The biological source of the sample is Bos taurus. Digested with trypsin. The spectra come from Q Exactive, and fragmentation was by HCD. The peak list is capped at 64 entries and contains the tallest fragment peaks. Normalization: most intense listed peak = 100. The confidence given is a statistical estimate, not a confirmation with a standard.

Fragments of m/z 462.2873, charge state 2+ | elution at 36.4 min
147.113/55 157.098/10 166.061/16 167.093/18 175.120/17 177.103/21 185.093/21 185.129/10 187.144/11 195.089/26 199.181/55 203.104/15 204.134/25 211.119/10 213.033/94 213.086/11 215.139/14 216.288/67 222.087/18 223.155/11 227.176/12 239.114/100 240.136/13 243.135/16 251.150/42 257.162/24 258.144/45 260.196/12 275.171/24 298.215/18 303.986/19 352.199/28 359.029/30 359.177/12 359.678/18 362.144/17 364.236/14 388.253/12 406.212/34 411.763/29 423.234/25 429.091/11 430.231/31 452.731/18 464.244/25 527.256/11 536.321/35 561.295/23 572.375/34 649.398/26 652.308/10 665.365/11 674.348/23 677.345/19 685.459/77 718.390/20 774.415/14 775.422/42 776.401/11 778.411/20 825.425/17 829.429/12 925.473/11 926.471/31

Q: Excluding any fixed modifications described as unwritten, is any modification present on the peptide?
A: Nope.

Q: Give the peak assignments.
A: 147.113 = y(1) +K, 275.171 = y(2) +Q, 388.253 = y(3) +I, 572.375 = y(5) +AL, 685.459 = y(6) +L, 411.763 = y(7)++ +H, 239.114 = b(2) +TH, 352.199 = b(3) +L, 423.234 = b(4) +A, 536.321 = b(5) +L, 649.398 = b(6) +I, 257.162 = y(2)-H2O, 258.144 = y(2)-NH3, 211.119 = a(2)

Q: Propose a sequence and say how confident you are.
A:
1. THLALIQK 99%

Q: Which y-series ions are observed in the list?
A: y1, y2, y3, y5, y6 and y7.

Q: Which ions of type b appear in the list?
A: b2, b3, b4, b5 and b6.

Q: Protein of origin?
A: SR-related CTD associated factor 11 (SCAF11, F1N2H2), residues 695 to 702.